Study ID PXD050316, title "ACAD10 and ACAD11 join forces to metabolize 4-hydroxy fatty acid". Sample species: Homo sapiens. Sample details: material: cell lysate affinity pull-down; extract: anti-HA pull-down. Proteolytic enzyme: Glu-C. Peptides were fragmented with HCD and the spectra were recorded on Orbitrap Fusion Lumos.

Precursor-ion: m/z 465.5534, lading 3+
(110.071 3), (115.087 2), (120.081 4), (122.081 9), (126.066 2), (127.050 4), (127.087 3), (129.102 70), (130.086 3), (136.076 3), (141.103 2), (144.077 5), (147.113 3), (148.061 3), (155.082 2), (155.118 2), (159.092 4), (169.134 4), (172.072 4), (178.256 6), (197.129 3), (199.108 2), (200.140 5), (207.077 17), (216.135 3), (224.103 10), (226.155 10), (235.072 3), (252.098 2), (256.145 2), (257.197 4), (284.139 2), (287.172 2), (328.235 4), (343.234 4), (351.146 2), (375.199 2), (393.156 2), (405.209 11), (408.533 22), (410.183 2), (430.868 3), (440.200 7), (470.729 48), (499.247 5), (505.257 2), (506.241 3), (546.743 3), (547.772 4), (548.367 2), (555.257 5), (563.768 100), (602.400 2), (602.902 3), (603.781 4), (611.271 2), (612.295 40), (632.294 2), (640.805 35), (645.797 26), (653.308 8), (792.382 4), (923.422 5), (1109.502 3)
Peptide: NGPWMRFMRAE
Match probability: 0.99
Theoretical neutral mass: 1393.6383 Da
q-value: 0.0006
Organism: Homo sapiens
Order not shown by the fragments: R9-A10
Assigned peaks: 120.081: imm F | 127.087: internal GP-CO | 144.077: a2+ | 148.061: y1+ | 155.082: internal GP | 159.092: imm W | 172.072: b2+ | 252.098: b3-NH3+ | 256.145: internal PW-CO | 284.139: internal PW | 375.199: y3+ | 405.209: y6++ | 408.533: y9+++ | 470.729: y7++ | 506.241: y4+ | 555.257: y8-NH3++ | 563.768: y8++ | 603.781: y9-NH3++ | 612.295: y9++ | 632.294: y10-NH3++ | 640.805: y10++ | 653.308: y5+ | 792.382: y6-NH3+ | 923.422: y7-NH3+ | 1109.502: y8-NH3+